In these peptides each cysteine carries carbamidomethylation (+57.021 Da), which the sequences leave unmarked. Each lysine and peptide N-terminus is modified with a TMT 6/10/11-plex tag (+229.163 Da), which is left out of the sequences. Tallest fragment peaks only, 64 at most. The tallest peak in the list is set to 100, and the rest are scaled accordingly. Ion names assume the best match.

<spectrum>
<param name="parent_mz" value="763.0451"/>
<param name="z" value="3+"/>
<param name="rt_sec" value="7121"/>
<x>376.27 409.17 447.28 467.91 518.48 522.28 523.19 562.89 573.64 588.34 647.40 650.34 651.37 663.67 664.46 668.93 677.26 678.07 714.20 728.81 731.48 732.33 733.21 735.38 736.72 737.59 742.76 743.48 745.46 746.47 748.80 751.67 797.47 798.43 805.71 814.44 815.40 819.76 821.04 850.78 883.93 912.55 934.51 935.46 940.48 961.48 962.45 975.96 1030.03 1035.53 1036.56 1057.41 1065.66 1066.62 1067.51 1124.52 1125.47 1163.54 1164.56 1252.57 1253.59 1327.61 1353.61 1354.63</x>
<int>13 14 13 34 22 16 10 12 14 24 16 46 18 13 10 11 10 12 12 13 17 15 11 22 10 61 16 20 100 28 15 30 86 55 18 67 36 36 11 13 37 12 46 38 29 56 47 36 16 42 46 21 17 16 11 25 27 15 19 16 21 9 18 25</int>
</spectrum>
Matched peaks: 409.17 -> y3; 467.91 -> y7(2+); 518.48 -> y8(2+); 522.28 -> y4; 588.34 -> b3; 650.34 -> y5; 651.37 -> y5 M+1; 677.26 -> b9(2+); 737.59 -> y11(2+); 797.47 -> y6; 798.43 -> y6 M+1; 814.44 -> b5; 815.40 -> b5 M+1; 819.76 -> b11(2+); 850.78 -> y13(2+); 934.51 -> y7; 961.48 -> b6; 975.96 -> b14(2+); 1035.53 -> y8; 1124.52 -> b7; 1163.54 -> y9; 1252.57 -> b8; 1353.61 -> b9
Assignment: PCTPEFYQTHFQLAYR (0.99)
PTMs: only the fixed ones; Chemical formula: C103[13C]4H152N25[15N]O28S; Precursor mass error: +1.8 ppm; Explained intensity: 48%; Bonds covered: 11 of 15; Protein match: Caspase-2 (CASP2, P42575); Organism: Homo sapiens; Precursor neutral mass: 2286.113 Da

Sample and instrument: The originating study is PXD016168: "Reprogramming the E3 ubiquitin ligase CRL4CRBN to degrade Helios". The biological source of the sample is Homo sapiens. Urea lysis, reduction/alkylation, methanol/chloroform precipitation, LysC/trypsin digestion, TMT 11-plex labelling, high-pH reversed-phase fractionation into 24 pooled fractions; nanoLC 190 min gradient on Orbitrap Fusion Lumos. Sample conditions: run type: fraction series; strain: Jurkat; material: cells; health: T-cell acute lymphoblastic leukemia cell line; time: 4 hours; tmt channels: vehicle (DMSO) x3, ALV1 1 µM, ALV2 1 µM; fraction: 2. The protease here was trypsin. The spectra come from Orbitrap Fusion Lumos, and fragmentation was by CID. Expect fragment mass errors of up to 0.5 m/z.